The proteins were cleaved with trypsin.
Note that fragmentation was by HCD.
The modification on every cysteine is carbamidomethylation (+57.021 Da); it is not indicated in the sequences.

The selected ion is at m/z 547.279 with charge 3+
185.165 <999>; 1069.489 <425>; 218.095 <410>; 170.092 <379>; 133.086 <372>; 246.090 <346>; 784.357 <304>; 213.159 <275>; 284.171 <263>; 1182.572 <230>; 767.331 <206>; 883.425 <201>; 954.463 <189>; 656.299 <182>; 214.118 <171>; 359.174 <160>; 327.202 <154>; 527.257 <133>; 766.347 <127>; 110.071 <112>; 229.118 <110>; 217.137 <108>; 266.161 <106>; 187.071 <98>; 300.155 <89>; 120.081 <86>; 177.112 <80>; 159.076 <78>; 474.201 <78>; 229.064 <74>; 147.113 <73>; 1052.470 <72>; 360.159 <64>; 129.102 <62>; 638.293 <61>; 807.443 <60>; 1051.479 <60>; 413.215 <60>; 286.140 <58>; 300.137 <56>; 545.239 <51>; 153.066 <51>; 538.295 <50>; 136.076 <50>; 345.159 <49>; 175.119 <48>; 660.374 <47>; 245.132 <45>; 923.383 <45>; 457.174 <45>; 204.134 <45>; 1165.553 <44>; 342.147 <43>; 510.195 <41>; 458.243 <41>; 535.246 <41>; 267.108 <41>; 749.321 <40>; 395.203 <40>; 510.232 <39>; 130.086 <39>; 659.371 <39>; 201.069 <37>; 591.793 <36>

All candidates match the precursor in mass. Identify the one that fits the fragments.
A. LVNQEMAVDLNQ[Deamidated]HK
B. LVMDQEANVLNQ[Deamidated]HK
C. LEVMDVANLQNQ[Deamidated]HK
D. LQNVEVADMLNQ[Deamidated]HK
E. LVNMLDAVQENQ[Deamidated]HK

Selected: E, LVNMLDAVQENQ[Deamidated]HK.

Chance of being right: 0.85
Not ruled out: LVNMLDAVQEN[Deamidated]QHK 0.05
Peak identities, assuming the first: [(147.113, "y1+"), (284.171, "y2+"), (413.215, "y3+"), (527.257, "y4+"), (656.299, "y5+"), (784.357, "y6+"), (883.425, "y7+"), (954.463, "y8+"), (1069.489, "y9+"), (535.246, "y9++"), (1182.572, "y10+"), (591.793, "y10++"), (213.159, "b2+"), (327.202, "b3+"), (458.243, "b4+"), (129.102, "y1-H2O+"), (130.086, "y1-NH3+"), (266.161, "y2-H2O+"), (395.203, "y3-H2O+"), (510.232, "y4-NH3+"), (638.293, "y5-H2O+"), (766.347, "y6-H2O+"), (767.331, "y6-NH3+"), (1051.479, "y9-H2O+"), (1052.470, "y9-NH3+"), (1165.553, "y10-NH3+"), (185.165, "a2+"), (159.076, "int(DA-CO)"), (187.071, "int(DA)"), (214.118, "int(VN)"), (217.137, "int(ML-CO)"), (218.095, "int(NM-CO)"), (229.118, "int(LD)"), (245.132, "int(ML)"), (246.090, "int(NM)"), (267.108, "int(Q[Deamidated]H)"), (286.140, "int(DAV)"), (300.155, "int(LDA)"), (345.159, "int(VNM)"), (359.174, "int(NML)"), (360.159, "int(MLD)"), (474.201, "int(NMLD)"), (510.195, "int(ENQ[Deamidated]H)"), (110.071, "Imm-H")]